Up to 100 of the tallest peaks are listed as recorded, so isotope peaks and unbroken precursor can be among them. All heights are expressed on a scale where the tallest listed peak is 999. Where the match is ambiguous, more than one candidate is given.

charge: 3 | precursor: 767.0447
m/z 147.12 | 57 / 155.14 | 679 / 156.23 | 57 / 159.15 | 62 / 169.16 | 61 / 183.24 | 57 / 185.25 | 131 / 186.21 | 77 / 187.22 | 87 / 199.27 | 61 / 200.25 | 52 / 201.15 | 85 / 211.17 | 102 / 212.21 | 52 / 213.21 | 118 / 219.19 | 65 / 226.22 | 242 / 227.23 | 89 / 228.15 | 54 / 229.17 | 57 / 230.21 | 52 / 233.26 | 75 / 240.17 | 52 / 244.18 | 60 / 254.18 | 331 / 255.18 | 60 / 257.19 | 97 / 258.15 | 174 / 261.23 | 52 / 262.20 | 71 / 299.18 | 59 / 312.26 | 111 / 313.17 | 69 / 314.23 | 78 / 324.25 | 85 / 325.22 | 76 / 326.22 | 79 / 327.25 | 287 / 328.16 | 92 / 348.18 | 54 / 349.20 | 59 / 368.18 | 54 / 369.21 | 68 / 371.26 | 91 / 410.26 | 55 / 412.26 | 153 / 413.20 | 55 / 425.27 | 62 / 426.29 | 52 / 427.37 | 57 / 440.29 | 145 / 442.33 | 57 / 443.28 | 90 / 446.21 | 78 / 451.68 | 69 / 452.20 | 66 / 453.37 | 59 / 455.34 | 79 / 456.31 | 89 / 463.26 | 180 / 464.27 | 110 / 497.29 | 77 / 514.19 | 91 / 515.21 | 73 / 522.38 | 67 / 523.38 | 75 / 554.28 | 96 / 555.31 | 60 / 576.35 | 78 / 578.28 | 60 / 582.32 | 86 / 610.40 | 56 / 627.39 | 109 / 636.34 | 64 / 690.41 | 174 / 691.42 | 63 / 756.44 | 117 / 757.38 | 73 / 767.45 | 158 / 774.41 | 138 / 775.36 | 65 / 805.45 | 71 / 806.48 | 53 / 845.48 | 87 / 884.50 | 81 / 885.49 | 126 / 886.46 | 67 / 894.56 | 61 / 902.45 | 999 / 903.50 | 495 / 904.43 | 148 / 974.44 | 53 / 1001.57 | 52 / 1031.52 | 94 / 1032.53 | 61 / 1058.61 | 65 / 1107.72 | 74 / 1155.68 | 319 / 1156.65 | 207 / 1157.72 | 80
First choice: AGQQEIFAEGLPGVPDNINSDK
Match confidence: 0.99
Could also be: none close
Elemental formula: C99H155N27O36
Calculated monoisotopic mass: 2298.1128 Da
Mass error: -0.2 ppm
Matched intensity: 40%
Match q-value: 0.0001
From protein: Adipocyte plasma membrane-associated protein (LOC552536, A0A7M7GAJ0)
Protein's organism: Apis mellifera
Neutral mass: 2298.112 Da
Stretches of unproven order: A1-Q3, Q4-E5, P15-D16
Identified fragments:
- 147.12: y1
- 262.20: y2
- 349.20: y3
- 463.26: y4
- 576.35: y5
- 690.41: y6
- 902.45: y8
- 1001.57: y9
- 1058.61: y10
- 1155.68: y11
- 257.19: b3
- 514.19: b5
- 627.39: b6
- 774.41: b7
- 845.48: b8
- 974.44: b9
- 1031.52: b10
- 244.18: y2-H2O
- 446.21: y4-NH3
- 885.49: y8-NH3
- 240.17: b3-NH3
- 368.18: b4-NH3
- 497.29: b5-NH3
- 756.44: b7-H2O
- 229.17: a3
- 884.50: y8-H2O or y17-H2O++
- 691.42: y6 isotope
- 775.36: b7 isotope
- 886.46: y8-NH3 isotope
- 903.50: y8 isotope
- 1032.53: b10 isotope
- 1156.65: y11 isotope

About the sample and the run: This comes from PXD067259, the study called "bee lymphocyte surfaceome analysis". organism=Apis mellifera. Experimental condition: material: hemocytes; extract: cell-surface tryptic shaving peptides. enzyme=trypsin. Spectra from Orbitrap Exploris 240, fragmentation method HCD. Fragment tolerance: 0.5 m/z.